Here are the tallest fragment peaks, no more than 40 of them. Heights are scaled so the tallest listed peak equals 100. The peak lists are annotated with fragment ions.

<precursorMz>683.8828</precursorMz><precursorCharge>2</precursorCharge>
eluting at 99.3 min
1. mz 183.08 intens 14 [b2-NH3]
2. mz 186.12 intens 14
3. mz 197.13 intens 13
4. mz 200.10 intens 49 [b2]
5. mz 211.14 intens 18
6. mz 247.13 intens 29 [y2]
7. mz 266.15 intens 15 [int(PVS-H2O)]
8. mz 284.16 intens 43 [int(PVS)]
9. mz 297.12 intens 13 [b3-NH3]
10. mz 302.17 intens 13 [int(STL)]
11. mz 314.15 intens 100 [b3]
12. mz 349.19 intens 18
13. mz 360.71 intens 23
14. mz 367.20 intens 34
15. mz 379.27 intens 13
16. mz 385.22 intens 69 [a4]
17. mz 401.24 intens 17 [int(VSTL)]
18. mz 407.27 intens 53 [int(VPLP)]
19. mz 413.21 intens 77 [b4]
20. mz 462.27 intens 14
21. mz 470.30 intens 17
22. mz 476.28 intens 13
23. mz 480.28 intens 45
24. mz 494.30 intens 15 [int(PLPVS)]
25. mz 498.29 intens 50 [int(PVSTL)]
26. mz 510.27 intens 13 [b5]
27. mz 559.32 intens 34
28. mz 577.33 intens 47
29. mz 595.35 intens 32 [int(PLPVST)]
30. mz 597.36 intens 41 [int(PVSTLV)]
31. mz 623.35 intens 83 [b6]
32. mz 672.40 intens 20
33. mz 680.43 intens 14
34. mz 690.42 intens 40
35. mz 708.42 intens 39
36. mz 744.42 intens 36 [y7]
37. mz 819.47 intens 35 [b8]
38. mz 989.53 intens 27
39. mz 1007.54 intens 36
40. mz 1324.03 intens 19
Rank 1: AQNVPLPVSTLVE
Assignment confidence: confident
Modified residues: none | Elemental formula: C61H103N15O20 | Theoretical neutral mass: 1365.7504 Da | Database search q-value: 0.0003 | Protein match: Alpha-2-HS-glycoprotein (Ahsg, P29699) | Protein positions: 188-200 | Neutral mass: 1365.751 Da | Termini: one end was not made by the enzyme | Stretches of unproven order: A1-Q2, P7-V8, S9-L11, V12-E13

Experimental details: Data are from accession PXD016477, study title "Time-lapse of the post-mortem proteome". The sample under study is from Mus musculus. Sample conditions: strain: CBB6F1; material: mandible (dentary); genotype: wild type; treatment: post-mortem at 21 °C; time: 24 h post-mortem. Digestion enzyme: trypsin. MS instrument: Q Exactive.